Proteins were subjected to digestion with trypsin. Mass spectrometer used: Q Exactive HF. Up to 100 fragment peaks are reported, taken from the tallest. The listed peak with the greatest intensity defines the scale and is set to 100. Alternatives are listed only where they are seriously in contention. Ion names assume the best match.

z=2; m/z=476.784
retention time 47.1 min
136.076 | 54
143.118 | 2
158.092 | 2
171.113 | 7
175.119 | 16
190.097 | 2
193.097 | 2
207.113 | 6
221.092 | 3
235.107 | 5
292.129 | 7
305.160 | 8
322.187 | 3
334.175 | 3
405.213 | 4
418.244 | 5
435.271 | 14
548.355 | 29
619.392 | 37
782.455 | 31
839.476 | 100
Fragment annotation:
175.119	y1
322.187	y2
435.271	y3
548.355	y4
619.392	y5
782.455	y6
839.476	y7
171.113	b2
334.175	b3
405.213	b4
158.092	y1-NH3
305.160	y2-NH3
418.244	y3-NH3
143.118	a2
193.097	internal GY-CO
207.113	internal YA-CO
221.092	internal GY
235.107	internal YA
292.129	internal GYA
136.076	immonium Y
Best hit: IGYALLFR, 0.99
PTMs: none; Monoisotopic mass: 951.5542 Da; Share of listed intensity explained: 100%; Cleavages seen: 7 of 7; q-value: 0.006; Cleavage: one end was not made by the enzyme